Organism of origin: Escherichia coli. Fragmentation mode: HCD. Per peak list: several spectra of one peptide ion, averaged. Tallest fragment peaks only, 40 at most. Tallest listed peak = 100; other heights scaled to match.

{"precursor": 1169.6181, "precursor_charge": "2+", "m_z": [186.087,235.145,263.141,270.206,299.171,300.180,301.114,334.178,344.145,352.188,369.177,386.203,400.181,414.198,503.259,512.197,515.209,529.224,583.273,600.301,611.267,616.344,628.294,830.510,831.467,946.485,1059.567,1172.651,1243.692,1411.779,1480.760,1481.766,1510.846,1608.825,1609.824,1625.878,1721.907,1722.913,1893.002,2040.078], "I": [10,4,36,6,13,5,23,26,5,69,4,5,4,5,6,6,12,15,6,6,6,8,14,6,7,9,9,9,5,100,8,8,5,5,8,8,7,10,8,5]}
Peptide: NALFGIIQ(deam)GSVYEDLRDISVK [0.85]
Calculated mass: 2337.2216 Da | Bond coverage: 7 of 20
Matched peaks:
ion	m/z
b2	186.087
b3	299.171
b3+i	300.180
b5	503.259
b6	616.344
y7	830.510
y13	1480.760
y13+i	1481.766
y14	1609.824
y15	1722.913
y18	2040.078